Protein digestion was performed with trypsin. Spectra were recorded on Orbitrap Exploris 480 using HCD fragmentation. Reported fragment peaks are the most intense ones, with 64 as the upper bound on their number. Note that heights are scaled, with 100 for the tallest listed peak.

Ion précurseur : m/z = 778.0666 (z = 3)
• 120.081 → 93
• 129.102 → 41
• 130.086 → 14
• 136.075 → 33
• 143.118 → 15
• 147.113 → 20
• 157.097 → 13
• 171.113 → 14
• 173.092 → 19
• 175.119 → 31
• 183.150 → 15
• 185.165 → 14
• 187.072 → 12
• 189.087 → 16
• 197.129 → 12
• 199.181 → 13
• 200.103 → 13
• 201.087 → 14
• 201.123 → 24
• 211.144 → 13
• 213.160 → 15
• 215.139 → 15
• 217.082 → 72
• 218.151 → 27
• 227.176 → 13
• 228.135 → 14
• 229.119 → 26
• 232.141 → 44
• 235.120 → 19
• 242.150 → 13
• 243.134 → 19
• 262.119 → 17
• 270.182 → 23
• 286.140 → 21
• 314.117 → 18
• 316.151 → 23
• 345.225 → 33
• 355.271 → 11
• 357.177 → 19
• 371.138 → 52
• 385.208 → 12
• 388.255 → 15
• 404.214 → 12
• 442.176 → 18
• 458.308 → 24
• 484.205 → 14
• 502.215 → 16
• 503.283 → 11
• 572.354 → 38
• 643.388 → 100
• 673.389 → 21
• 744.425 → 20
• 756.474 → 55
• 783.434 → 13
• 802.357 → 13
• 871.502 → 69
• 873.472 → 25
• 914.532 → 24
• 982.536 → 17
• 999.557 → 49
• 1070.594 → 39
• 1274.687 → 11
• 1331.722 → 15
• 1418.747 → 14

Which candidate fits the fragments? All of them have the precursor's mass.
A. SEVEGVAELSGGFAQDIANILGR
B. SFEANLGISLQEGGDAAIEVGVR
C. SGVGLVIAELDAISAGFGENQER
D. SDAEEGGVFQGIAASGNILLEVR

Pick A, SEVEGVAELSGGFAQDIANILGR. The number of matched b and y ions is 15 for A, 1 for B, 1 for C and 1 for D.

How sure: 99%
Fragment assignments:
mz,ion
175.119,y1
232.141,y2
345.225,y3
458.308,y4
572.354,y5
643.388,y6
756.474,y7
871.502,y8
999.557,y9
1070.594,y10
1274.687,y12
1418.747,y14
217.082,b2
316.151,b3
502.215,b5
982.536,y9-NH3
484.205,b5-H2O
189.087,a2
129.102,GV-CO internal
143.118,VA-CO internal
157.097,GV internal
171.113,VA internal
173.092,AE-CO internal
187.072,EG internal
199.181,IL-CO internal
200.103,AQ internal
201.087,AE internal
201.123,LS internal
215.139,EL-CO internal
227.176,IL internal
228.135,NI internal
229.119,EV internal
243.134,EL internal
262.119,GGF internal
286.140,VEG internal
357.177,QDI internal
385.208,VEGV internal
120.081,Imm-F